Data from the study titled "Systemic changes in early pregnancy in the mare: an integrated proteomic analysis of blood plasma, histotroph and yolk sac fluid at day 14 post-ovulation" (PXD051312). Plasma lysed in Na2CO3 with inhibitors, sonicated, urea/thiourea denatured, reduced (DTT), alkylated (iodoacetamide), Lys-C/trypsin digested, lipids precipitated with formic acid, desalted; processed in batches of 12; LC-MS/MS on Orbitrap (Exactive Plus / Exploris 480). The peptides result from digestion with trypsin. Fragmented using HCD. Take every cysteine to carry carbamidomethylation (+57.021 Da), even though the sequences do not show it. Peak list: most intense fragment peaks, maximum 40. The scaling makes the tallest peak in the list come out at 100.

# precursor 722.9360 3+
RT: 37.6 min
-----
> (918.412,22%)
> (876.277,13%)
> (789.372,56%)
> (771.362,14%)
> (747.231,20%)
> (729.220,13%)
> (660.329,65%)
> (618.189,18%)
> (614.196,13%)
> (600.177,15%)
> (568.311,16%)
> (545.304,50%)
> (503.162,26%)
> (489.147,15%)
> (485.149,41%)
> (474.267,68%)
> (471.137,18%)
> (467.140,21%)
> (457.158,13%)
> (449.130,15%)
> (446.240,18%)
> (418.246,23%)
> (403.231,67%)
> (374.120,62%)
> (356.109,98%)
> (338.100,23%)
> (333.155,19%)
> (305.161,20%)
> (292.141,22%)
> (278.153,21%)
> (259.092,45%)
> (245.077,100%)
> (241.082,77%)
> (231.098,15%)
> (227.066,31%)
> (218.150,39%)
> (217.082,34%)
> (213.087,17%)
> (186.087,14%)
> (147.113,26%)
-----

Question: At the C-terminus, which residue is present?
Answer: The residue is lysine (K).

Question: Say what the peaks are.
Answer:
147.113  y1 +K
218.150  y2 +A
403.231  y4 +GQ
474.267  y5 +A
545.304  y6 +A
660.329  y7 +D
789.372  y8 +E
918.412  y9 +E
259.092  b2 +EE
374.120  b3 +D
503.162  b4 +E
747.231  b6 +ED
876.277  b7 +E
771.362  y8-H2O
241.082  b2-H2O
356.109  b3-H2O
485.149  b4-H2O
614.196  b5-H2O
729.220  b6-H2O
231.098  a2
186.087  internal GQ
217.082  internal ED-CO
227.066  internal ED-H2O
245.077  internal ED
489.147  internal DEED

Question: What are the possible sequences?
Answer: EEDEEDEEDEEEDAAGQAK, probability 0.99

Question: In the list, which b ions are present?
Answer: b2, b3, b4, b6 and b7.

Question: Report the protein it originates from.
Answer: Calreticulin (CALR, F6TQR2), residues 323 to 341.